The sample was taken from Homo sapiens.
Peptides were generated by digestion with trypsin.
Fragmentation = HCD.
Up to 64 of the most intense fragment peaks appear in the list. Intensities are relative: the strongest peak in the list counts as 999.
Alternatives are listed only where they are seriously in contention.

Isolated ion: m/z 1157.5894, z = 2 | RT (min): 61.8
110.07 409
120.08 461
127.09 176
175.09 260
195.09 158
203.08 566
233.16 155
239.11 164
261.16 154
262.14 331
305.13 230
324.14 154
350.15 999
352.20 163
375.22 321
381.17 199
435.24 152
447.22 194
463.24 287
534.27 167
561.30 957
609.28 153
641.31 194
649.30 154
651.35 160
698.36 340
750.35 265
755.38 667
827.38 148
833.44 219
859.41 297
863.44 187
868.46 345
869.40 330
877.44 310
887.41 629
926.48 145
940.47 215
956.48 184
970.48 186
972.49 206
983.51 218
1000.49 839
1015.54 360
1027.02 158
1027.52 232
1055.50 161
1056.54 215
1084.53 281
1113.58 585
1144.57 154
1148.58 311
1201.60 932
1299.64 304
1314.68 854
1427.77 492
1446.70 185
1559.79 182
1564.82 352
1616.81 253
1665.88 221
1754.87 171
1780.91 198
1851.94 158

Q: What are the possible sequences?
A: AMFLADTHLLGEFLGHWLDK - 99%

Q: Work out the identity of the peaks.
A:
110.07: immonium H
120.08: immonium F
175.09: a2+
195.09: int(GH)
203.08: b2+
233.16: int(FL-CO)
239.11: int(TH)
261.16: int(FL)
262.14: y2+
324.14: int(HW)
350.15: b3+
352.20: int(THL)
375.22: y3+
381.17: int(GHW)
435.24: a4+
447.22: int(FLAD)
463.24: b4+
534.27: b5+
561.30: y4+
649.30: b6+
698.36: y5+
750.35: b7+
755.38: y6+
833.44: y14++
859.41: a8+
868.46: y7+
869.40: b8-H2O+
877.44: b16++
887.41: b8+
926.48: y16++
970.48: b17++
972.49: a9+
1000.49: b9+
1015.54: y8+
1027.02: b18++
1027.52: b18++ M+1
1084.53: b19++
1113.58: b10+
1144.57: y9+
1148.58: precursor-H2O++
1201.60: y10+
1299.64: b12+
1314.68: y11+
1427.77: y12+
1446.70: b13+
1559.79: b14+
1564.82: y13+
1616.81: b15+
1665.88: y14+
1780.91: y15+
1851.94: y16+

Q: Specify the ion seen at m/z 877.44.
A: The ion b16++ gives the peak at m/z 877.44; it corresponds to the first 16 residues (AMFLADTHLLGEFLGH), charge 2+.